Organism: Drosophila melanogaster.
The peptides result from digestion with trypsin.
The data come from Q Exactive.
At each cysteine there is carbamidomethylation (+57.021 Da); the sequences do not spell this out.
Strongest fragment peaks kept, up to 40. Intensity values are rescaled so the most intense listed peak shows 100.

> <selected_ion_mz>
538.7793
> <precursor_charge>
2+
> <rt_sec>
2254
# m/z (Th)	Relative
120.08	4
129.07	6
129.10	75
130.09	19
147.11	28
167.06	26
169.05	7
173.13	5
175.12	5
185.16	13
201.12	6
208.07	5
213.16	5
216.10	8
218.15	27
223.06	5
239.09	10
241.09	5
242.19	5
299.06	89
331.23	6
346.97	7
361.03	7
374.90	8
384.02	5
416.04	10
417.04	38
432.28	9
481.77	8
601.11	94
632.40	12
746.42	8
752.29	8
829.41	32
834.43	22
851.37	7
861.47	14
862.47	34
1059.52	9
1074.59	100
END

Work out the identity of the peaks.
129.10 [y1-H2O], 130.09 [y1-NH3], 147.11 [y1], 201.12 [y2-NH3], 216.10 [b2], 218.15 [y2], 331.23 [y3], 432.28 [y4], 632.40 [y6], 861.47 [y8]

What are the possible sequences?
#1 TNDNSLTIAK [90%]

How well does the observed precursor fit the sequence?
Calculated m/z 538.7828 implies an error of -6.4 ppm.

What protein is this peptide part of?
Neuroglian (Nrg, P20241), residues 574 to 583; the same sequence is also encoded elsewhere (other genes: 1).

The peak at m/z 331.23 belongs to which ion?
For m/z 331.23, the assignment is y3: the last 3 residues (IAK), charge 1+.

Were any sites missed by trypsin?
No missed sites.